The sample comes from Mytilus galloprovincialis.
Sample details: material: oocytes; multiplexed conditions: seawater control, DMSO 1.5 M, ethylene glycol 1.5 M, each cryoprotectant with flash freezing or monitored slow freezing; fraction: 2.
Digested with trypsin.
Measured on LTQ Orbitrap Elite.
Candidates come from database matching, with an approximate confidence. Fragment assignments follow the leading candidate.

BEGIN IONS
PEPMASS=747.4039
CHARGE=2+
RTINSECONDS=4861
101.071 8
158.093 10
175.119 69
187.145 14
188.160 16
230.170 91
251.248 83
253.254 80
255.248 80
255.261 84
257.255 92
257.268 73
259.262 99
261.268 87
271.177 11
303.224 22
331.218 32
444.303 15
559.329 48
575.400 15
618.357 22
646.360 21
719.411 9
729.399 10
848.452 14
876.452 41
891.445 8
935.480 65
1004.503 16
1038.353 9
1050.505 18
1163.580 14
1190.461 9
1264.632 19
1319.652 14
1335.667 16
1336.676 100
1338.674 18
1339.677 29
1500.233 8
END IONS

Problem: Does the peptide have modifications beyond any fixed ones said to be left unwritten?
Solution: Yes, this peptide has a TMT 6/10/11-plex tag on the N-terminus.

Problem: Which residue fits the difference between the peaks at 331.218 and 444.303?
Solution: The observed gap, 113.085, agrees with the residue mass of leucine or isoleucine (L/I), 113.084.

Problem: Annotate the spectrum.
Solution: Q immonium 101.07, y1-17 158.09, y1 175.12, intact tag 230.17, y2-17 271.18, a1 303.22, b1 331.22, b2 444.30, b3 559.33, y5 618.36, b4 646.36, b5-18 729.40, y7 848.45, b6 876.45, y8 935.48, b7 1004.50, y9 1050.51, y10 1163.58

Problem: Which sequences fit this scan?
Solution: (+229.16)-TLDSTEQTTLR - firm, 99%

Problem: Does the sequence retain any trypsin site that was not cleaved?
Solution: Count: 0.

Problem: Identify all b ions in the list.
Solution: b1, b2, b3, b4, b6 and b7.